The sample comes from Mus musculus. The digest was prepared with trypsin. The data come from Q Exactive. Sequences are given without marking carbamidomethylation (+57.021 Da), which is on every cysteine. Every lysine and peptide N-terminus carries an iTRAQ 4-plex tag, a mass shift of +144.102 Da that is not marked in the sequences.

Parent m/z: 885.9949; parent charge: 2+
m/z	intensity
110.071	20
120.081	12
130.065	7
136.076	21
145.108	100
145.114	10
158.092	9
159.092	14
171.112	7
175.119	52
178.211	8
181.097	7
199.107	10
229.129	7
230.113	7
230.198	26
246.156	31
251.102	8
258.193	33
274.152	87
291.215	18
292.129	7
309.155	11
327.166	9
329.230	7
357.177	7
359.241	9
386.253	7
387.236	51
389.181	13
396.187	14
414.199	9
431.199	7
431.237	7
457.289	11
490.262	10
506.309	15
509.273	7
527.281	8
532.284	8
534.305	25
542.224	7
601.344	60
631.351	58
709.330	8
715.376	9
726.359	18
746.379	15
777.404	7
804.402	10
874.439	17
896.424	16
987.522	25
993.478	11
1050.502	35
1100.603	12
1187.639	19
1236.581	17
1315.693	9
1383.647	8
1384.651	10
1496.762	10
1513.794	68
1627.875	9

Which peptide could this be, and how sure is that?
1. IPTQSLLQDVTGQAR, probability 99%

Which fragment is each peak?
145.108 [intact tag] | 158.092 [y1-NH3] | 175.119 [y1] | 229.129 [y2-NH3] | 230.198 [a1] | 246.156 [y2] | 258.193 [b1] | 309.155 [internal PTQ-H2O] | 327.166 [internal PTQ] | 357.177 [internal LQD] | 414.199 [internal PTQS] | 431.237 [y4] | 527.281 [internal PTQSL] | 532.284 [y5] | 631.351 [y6] | 746.379 [y7] | 874.439 [y8] | 987.522 [y9] | 1100.603 [y10] | 1187.639 [y11] | 1315.693 [y12] | 1496.762 [y14-NH3] | 1513.794 [y14]